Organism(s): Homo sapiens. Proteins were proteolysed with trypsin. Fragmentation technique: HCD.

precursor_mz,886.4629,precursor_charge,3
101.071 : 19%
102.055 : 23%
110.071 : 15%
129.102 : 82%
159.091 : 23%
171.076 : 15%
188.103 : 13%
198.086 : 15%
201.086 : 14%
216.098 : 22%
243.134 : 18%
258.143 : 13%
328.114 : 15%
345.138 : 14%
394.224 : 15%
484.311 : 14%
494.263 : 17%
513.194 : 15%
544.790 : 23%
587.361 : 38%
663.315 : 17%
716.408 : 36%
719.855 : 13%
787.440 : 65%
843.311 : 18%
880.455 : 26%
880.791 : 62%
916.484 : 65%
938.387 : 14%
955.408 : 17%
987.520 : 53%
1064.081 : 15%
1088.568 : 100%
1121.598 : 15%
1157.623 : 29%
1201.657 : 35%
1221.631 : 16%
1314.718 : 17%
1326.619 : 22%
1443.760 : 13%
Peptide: QSEADNNTLKLELITAEAEGNRLK
Estimated probability: 0.99
Formula: C111H189N33O42
Error: +0.0 ppm
Bond coverage: 13 of 23
Protein match: Testis-specific gene 10 protein (TSGA10, Q9BZW7)
Position in protein: 433-456
Order not fixed by the main ion series: Q1-S2, N6-L11, G20-K24
Fragment ions:
- 101.07: a1+
- 102.06: imm. E
- 129.10: y1-H2O+
- 188.10: a2+
- 198.09: b2-H2O+
- 201.09: internal EA
- 216.10: b2+
- 243.13: internal LE
- 328.11: b3-NH3+
- 345.14: b3+
- 394.22: y7++
- 484.31: internal LKLE
- 494.26: y9++
- 513.19: b5-H2O+
- 544.79: y10++
- 587.36: y5+
- 663.32: b12-H2O++
- 716.41: y6+
- 719.86: b13-H2O++
- 787.44: y7+
- 843.31: b8-NH3+
- 880.46: p-H2O+++
- 880.79: p-NH3+++
- 916.48: y8+
- 955.41: b9-H2O+
- 987.52: y9+
- 1064.08: y19++
- 1088.57: y10+
- 1121.60: y20++
- 1201.66: y11+
- 1221.63: y22++
- 1314.72: y12+
- 1326.62: b12-NH3+
- 1443.76: y13+